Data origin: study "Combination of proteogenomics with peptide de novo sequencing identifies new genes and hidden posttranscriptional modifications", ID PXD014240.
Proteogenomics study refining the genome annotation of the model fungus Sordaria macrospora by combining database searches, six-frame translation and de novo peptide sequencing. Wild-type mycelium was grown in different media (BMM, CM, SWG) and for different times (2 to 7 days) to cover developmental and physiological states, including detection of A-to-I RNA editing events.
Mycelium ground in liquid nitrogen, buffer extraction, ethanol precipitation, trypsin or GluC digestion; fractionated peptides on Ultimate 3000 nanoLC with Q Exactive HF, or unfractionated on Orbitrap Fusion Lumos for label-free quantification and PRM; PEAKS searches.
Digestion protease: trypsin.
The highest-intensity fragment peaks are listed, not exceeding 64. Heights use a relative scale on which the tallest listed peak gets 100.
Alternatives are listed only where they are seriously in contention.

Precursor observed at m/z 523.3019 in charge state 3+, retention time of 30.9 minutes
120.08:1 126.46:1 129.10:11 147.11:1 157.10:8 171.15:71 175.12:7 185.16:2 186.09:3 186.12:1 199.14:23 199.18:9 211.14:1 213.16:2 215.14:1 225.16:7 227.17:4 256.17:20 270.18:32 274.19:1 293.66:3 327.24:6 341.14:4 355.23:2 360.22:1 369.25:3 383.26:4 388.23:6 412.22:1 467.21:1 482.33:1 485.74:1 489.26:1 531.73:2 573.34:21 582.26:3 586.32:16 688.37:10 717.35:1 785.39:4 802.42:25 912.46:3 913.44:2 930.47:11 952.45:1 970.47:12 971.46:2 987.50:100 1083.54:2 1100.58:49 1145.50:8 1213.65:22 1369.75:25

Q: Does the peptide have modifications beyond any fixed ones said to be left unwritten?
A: No, none.

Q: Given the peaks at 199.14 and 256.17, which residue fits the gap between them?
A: The gap amounts to 57.03; the matching residue is glycine (G) at residue mass 57.02.

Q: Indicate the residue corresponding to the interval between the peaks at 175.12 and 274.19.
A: The gap is 99.07, which matches valine (V), residue mass 99.07.

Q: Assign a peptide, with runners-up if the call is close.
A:
- VVGVLLGQNDGKNVR, 0.99

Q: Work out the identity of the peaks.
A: internal VG-CO 129.10 | internal VG 157.10 | a2+ 171.15 | y1+ 175.12 | internal VL-CO 185.16 | internal GQ 186.09 | internal GK 186.12 | b2+ 199.14 | internal LL-CO 199.18 | internal VL 213.16 | internal LL 227.17 | b3+ 256.17 | internal GVL 270.18 | y2+ 274.19 | a4+ 327.24 | b4+ 355.23 | internal VGVL 369.25 | internal GVLL 383.26 | y3+ 388.23 | y9-NH3++ 485.74 | y5+ 573.34 | y6+ 688.37 | y7-NH3+ 785.39 | y7+ 802.42 | y8-H2O+ 912.46 | y8-NH3+ 913.44 | y8+ 930.47 | y9-NH3+ 970.47 | y9+ 987.50 | y10+ 1100.58 | y13+ 1369.75

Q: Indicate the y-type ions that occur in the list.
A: y1, y2, y3, y5, y6, y7, y8, y9, y10 and y13.

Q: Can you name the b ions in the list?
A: b2, b3 and b4.

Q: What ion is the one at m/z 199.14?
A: That peak, m/z 199.14, is b2+: the first 2 residues (VV), charge 1+.

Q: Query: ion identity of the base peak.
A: The ion y9+ accounts for m/z 987.50: the last 9 residues (GQNDGKNVR), charge 1+.